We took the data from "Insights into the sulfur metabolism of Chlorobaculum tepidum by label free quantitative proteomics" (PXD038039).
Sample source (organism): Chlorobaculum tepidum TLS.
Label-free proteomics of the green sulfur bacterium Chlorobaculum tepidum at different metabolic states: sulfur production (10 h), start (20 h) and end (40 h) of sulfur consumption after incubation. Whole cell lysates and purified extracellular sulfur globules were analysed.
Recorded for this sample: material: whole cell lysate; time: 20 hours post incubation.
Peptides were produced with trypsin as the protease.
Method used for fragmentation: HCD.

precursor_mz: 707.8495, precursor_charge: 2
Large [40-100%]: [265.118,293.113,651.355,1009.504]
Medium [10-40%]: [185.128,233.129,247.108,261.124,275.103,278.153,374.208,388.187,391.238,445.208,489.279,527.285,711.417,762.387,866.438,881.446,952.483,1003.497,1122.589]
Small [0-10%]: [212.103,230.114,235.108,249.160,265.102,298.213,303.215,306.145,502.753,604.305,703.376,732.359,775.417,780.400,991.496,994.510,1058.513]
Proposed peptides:
* EYIGATEPYLMK, probability 99%
Modified residues: none
Monoisotopic mass: 1413.6850 Da
Mass error: -0.4 ppm
Backbone bonds with an ion: 8 of 11
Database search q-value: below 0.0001
Residues the ladder does not order: E1-Y2, P8-Y9, M11-K12
Interpreted peaks:
| m/z | ion |
|---|---|
| 212.103 | int GAT-18 |
| 230.114 | int GAT |
| 261.124 | y2-17 |
| 265.118 | a2 |
| 275.103 | b2-18 |
| 278.153 | y2 |
| 293.113 | b2 |
| 374.208 | y3-17 |
| 388.187 | b3-18 |
| 391.238 | y3 |
| 445.208 | b4-18 |
| 651.355 | y5 |
| 762.387 | y6-18 |
| 780.400 | y6 |
| 881.446 | y7 |
| 952.483 | y8 |
| 991.496 | y9-18 |
| 1009.504 | y9 |
| 1122.589 | y10 |